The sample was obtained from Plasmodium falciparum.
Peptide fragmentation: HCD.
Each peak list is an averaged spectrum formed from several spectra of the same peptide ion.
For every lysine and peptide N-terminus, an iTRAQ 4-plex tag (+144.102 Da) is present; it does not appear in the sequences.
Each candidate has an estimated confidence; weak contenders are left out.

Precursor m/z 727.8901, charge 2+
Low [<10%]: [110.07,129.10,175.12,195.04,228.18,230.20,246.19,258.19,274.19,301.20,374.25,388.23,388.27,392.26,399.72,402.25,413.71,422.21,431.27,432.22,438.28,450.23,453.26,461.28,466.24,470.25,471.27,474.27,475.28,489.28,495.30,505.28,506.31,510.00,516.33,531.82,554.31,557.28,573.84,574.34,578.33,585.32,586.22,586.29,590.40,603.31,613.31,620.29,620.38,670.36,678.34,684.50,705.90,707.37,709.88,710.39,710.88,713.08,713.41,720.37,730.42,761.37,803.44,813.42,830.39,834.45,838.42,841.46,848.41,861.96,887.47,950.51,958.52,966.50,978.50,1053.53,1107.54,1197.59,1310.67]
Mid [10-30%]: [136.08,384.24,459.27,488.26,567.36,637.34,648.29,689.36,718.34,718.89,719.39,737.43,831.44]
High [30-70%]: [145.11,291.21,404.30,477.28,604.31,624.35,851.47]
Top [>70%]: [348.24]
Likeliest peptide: LGSSDNLFEGK, probability 99%
Monoisotopic mass: 1453.7656 Da
Residues whose order the peaks leave open: G2-S3
Annotation: 291.21 = y1 | 348.24 = y2 | 477.28 = y3 | 624.35 = y4 | 737.43 = y5 | 851.47 = y6 | 966.50 = y7 | 1053.53 = y8 | 1197.59 = y10 | 258.19 = b1 | 402.25 = b3 | 489.28 = b4 | 604.31 = b5 | 718.34 = b6 | 831.44 = b7 | 978.50 = b8 | 1107.54 = b9 | 274.19 = y1-NH3 | 459.27 = y3-H2O | 834.45 = y6-NH3 | 384.24 = b3-H2O | 471.27 = b4-H2O | 586.29 = b5-H2O | 813.42 = b7-H2O | 230.20 = a1 | 374.25 = a3 | 461.28 = a4 | 803.44 = a7 | 950.51 = a8 | 718.89 = precursor-H2O^2 | 145.11 = intact tag | 719.39 = precursor-H2O^2 M+1